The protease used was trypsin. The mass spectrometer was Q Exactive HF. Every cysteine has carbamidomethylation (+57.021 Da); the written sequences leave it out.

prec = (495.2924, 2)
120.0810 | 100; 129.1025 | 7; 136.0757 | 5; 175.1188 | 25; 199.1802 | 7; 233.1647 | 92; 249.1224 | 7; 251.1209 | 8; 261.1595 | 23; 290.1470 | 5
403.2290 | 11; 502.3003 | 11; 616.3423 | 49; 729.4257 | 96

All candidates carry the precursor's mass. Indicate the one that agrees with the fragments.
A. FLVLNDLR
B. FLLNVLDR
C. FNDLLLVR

FLLNVLDR, choice B. Matches among the b and y ions: 4 for A, 7 for B and 1 for C.

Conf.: 99%
Peak labels: 175.1188 is y1 | 290.1470 is y2 | 403.2290 is y3 | 502.3003 is y4 | 616.3423 is y5 | 729.4257 is y6 | 261.1595 is b2 | 233.1647 is a2 | 120.0810 is imm F